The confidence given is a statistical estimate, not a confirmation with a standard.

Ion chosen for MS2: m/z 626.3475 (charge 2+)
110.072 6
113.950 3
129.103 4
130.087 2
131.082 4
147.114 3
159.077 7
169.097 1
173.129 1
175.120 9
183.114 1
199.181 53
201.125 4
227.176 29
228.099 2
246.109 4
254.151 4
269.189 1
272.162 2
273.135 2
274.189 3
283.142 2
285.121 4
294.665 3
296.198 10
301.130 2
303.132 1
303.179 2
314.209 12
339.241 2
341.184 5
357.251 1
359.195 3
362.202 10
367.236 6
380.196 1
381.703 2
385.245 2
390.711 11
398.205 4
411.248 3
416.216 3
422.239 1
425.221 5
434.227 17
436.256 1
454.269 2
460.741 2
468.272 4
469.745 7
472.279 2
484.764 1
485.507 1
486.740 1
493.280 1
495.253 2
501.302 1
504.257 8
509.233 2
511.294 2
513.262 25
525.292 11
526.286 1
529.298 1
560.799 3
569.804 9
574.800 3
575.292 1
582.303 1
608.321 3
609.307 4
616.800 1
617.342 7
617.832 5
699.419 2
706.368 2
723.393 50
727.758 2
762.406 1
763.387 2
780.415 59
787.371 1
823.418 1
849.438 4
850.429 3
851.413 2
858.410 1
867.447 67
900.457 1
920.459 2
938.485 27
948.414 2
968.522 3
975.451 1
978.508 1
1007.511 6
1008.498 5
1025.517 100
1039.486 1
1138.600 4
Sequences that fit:
- LLSASGPTGGHVR, 99%
Precursor mass error: +5.8 ppm
Explained intensity: 88%
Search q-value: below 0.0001
Protein: Heterodisulfide reductase, A subunit (hdrA, Q729E9)
Residues: 360-372
Protein's organism: Nitratidesulfovibrio vulgaris
Precursor neutral mass: 1250.680 Da
Residues the ladder does not order: P7-T8
Fragment matches: 110.072 = imm H | 131.082 = int SA-CO | 159.077 = int SA | 173.129 = int LS-CO | 175.120 = y1 | 183.114 = int LS-H2O | 199.181 = a2 | 201.125 = int LS | 227.176 = b2 | 228.099 = int SAS-H2O | 246.109 = int SAS | 254.151 = int LSA-H2O | 272.162 = int LSA | 274.189 = y2 | 296.198 = b3-H2O | 303.132 = int SASG | 314.209 = b3 | 357.251 = a4 | 359.195 = int LSAS | 362.202 = y7²⁺ | 367.236 = b4-H2O | 381.703 = y8-H2O²⁺ | 385.245 = b4 | 390.711 = y8²⁺ | 411.248 = y3 | 425.221 = y9-H2O²⁺ | 434.227 = y9²⁺ | 454.269 = b5-H2O | 460.741 = y10-H2O²⁺ | 468.272 = y4 | 469.745 = y10²⁺ | 472.279 = b5 | 501.302 = a6 | 504.257 = y11-H2O²⁺ | 511.294 = b6-H2O | 513.262 = y11²⁺ | 525.292 = y5 | 529.298 = b6 | 560.799 = y12-H2O²⁺ | 569.804 = y12²⁺ | 609.307 = y6-NH3 | 617.342 = prec-H2O²⁺ | 617.832 = prec-NH3²⁺ | 706.368 = y7-NH3 | 723.393 = y7 | 762.406 = y8-H2O | 763.387 = y8-NH3 | 780.415 = y8 | 849.438 = y9-H2O | 850.429 = y9-NH3 | 867.447 = y9 | 938.485 = y10 | 978.508 = b11 | 1007.511 = y11-H2O | 1008.498 = y11-NH3 | 1025.517 = y11 | 1138.600 = y12

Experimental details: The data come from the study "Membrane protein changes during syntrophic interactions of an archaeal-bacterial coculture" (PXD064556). Species listed for the study: Nitratidesulfovibrio vulgaris str. Hildenborough and Methanococcus maripaludis S2. Conditions of this sample: material: whole cells; medium: CCMA medium, anaerobic, 37 °C; time: stationary phase. Proteolytic enzyme: trypsin. Spectra were recorded on Orbitrap Exploris 480 using HCD fragmentation.